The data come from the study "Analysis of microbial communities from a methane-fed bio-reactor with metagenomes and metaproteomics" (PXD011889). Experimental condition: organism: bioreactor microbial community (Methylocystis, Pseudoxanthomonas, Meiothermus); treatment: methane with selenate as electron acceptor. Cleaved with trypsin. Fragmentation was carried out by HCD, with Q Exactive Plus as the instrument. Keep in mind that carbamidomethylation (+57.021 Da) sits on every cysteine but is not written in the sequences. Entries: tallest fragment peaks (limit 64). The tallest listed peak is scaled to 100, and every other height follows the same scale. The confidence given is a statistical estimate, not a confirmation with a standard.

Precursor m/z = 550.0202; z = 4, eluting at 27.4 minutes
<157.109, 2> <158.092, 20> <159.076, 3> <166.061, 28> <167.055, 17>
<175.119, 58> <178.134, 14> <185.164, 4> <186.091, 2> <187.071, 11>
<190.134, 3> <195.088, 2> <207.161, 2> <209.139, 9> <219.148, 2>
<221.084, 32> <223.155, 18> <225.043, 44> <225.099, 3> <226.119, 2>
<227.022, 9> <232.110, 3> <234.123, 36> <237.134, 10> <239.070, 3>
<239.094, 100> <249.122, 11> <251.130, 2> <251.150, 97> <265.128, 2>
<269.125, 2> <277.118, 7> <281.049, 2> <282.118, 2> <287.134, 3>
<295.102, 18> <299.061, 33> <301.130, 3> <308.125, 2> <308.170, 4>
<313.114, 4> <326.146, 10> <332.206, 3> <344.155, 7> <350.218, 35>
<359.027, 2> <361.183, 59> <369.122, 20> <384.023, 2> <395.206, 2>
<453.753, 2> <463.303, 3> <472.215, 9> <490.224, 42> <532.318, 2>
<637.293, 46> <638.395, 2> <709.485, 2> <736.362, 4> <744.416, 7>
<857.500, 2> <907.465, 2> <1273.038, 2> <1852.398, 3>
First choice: LHVLSHGLHYGSCVFEGER
Probability correct: 99%
Close rivals: nothing close
Mods: only the fixed ones | Chemical formula: C97H145N29O28S | Precursor mass error: -0.8 ppm | Explained intensity: 54% | Backbone bonds with an ion: 10 of 18 | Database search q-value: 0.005 | Source protein: Branched-chain-amino-acid aminotransferase (ilvE, A0A9W6GUX2)
Fragment matches: 157.109 [y1-H2O], 158.092 [y1-NH3], 159.076 [int EG-CO], 175.119 [y1], 187.071 [int EG], 195.088 [int HG], 209.139 [int HV-CO], 223.155 [a2], 225.099 [int SH], 237.134 [int HV], 249.122 [int FE-CO], 251.150 [b2], 277.118 [int FE], 282.118 [int SHG], 287.134 [y2-NH3], 301.130 [int HY], 308.125 [int YGS], 308.170 [int HGL], 332.206 [b3-H2O], 344.155 [y3-NH3], 350.218 [b3], 361.183 [y3], 395.206 [int LSHG], 463.303 [b4], 472.215 [y4-H2O], 490.224 [y4], 637.293 [y5], 736.362 [y6], 744.416 [b7], 857.500 [b8]